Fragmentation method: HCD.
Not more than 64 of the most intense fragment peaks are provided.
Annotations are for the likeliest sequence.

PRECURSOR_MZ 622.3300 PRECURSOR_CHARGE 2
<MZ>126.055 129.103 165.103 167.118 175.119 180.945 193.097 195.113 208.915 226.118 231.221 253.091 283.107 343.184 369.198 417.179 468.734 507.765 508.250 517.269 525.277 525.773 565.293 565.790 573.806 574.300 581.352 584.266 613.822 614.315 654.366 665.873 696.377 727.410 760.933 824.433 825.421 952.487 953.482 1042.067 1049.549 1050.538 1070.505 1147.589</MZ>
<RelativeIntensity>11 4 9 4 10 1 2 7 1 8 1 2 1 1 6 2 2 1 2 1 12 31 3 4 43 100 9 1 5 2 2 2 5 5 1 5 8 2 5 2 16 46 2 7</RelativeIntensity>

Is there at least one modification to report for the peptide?
No.

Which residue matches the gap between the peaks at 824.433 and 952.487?
Difference 128.054, in line with glutamine (Q) (residue mass 128.059).

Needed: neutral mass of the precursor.
1242.645 Da. Working: subtract the proton mass 1.00728 from the m/z, then multiply by 2.

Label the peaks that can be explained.
y1 +R (175.12); y3 +GH (369.20); y5 +LV (581.35); y6 +D (696.38); y7 +Q (824.43); y8 +Q (952.49); y9 +P (1049.55); y9^2+ (525.28); y10^2+ +P (573.81); b2 +PP (195.11); y10-17^2+ (565.29); a2 (167.12); prec-17^2+ (613.82)

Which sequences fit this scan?
* PPPQQDLVGHR | secure, 99%

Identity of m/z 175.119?
The annotation at m/z 175.119 is y1, which stands for the last residue (R), charge 1+.